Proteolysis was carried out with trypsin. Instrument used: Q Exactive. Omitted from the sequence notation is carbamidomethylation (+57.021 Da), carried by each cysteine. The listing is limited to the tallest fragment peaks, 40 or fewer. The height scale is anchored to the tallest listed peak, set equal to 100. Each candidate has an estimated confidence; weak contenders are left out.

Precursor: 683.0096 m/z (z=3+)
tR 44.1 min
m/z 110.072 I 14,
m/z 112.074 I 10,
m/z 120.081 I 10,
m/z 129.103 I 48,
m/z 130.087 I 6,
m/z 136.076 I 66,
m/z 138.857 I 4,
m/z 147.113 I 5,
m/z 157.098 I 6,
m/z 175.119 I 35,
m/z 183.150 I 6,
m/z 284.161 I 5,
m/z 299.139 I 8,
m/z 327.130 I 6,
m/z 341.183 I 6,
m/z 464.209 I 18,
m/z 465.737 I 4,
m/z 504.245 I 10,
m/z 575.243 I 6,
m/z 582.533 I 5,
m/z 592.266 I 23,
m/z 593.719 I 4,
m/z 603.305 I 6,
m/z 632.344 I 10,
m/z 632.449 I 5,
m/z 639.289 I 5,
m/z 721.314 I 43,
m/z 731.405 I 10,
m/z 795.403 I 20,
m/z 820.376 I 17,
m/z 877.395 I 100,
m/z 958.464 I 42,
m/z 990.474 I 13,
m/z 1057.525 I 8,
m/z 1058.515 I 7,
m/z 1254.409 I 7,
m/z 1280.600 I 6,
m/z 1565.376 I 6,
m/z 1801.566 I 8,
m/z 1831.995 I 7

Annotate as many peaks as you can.
y1 = 175.119 | y4 = 464.209 | y5 = 592.266 | y6 = 721.314 | y7 = 820.376 | y8 = 877.395 | y9 = 990.474 | b2 = 327.130 | b7 = 795.403 | b8 = 958.464 | b9 = 1057.525 | y5-NH3 = 575.243 | a2 = 299.139 | int. GV-CO = 129.103 | int. GV = 157.098 | int. PVS = 284.161 | int. PVSG = 341.183 | int. PVSGY = 504.245 | imm Y = 136.076

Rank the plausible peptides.
YYKPVSGYVLGVEQSSDR [confident, 99%]

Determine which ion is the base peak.
Ion y8 is the peak at m/z 877.395: the last 8 residues (GVEQSSDR), charge 1+.

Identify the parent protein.
Outer membrane protein beta-barrel domain-containing protein (TPE_1439, S6A8J4, Treponema pedis), residues 166 to 183.

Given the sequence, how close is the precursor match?
Since the calculated m/z is 683.0092, the error works out to +0.6 ppm.

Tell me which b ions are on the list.
b2, b7, b8 and b9.